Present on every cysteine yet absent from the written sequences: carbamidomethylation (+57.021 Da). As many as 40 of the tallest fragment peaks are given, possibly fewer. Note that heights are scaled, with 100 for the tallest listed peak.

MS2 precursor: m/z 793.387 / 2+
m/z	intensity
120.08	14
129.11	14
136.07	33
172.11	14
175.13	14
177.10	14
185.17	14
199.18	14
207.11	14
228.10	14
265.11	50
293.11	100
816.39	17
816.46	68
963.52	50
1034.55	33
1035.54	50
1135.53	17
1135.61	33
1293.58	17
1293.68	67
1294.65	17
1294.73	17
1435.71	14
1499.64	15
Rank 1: YESATAFWPLWSK 0.90
Mods: none | Molecular formula: C78H104N16O20 | Explained intensity: 32% | Cleavages seen: 4 of 12 | Measured neutral mass: 1584.759 Da | Stretches of unproven order: Y1-E2, S3-A4, T5-A6, W8-K13
Fragment assignments: y1-H2O 129.11 | y6 816.46 | y7 963.52 | y9 1135.61 | y11 1293.68

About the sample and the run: Sample conditions: organism: Schwanniomyces etchellsii; strain: CECT 11406; material: yeast cells. Digestion was done with trypsin. The mass spectrometer was TripleTOF 6600+.